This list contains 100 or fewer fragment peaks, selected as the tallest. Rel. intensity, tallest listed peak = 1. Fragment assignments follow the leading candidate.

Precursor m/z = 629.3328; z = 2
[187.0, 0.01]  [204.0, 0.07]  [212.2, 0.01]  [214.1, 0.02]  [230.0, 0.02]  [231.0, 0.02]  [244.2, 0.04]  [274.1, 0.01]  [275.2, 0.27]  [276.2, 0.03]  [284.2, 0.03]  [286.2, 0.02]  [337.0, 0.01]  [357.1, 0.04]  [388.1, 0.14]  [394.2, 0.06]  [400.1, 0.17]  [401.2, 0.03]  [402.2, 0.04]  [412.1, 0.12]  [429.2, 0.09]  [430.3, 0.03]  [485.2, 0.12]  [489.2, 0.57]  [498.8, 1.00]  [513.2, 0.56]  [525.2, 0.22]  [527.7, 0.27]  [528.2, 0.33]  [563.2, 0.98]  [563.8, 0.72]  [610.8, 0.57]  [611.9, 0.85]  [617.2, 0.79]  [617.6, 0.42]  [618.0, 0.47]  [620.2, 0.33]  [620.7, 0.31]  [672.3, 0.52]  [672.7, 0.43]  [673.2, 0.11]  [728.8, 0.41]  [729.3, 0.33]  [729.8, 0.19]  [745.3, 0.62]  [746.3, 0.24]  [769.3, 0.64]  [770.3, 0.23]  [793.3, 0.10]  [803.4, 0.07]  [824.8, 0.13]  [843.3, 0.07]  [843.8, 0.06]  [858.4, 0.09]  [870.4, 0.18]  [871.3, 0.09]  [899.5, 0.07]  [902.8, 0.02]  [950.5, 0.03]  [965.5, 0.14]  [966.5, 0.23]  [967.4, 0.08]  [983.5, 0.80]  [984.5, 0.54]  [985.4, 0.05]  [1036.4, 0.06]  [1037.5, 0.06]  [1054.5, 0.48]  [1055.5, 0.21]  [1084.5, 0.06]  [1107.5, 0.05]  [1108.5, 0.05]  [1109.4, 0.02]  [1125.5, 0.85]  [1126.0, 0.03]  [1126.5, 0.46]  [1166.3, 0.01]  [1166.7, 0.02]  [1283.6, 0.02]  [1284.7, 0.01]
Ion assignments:
- 204.0: y2
- 275.2: y3
- 745.3: y7
- 858.4: y8
- 400.1: b3
- 513.2: b4
- 983.5: b8
- 1054.5: b9
- 527.7: b9^2
- 965.5: b8-H2O
- 966.5: b8-NH3
- 1036.4: b9-H2O
- 485.2: a4 or y5-H2O
- 620.2: p-H2O^2
- 401.2: b3 iso1
- 746.3: y7 iso1
- 967.4: b8-NH3 iso1
- 984.5: b8 iso1
- 1055.5: b9 iso1
Proposed peptides:
* DHFINKLDAGK (likely, 80%)
* DHFINKDLAGK (long shot, 5%)
The order of two neighbouring residues is in doubt.
Precursor neutral mass: 1256.651 Da

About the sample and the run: The sample material stems from Saccharomyces cerevisiae. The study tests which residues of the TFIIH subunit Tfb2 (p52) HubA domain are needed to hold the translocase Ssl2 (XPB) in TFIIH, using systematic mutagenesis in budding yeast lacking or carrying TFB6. Sample details: material: Rad3-protein A immunoprecipitate (TFIIH) from whole-cell extract; medium: CSM minus leucine; extract: IgG pull-down, TEV elution, trypsin digest. The protein sample was treated with trypsin for digestion. Mass spectrometer: Orbitrap Eclipse. MS2 resolution: low (0.5 m/z tolerance).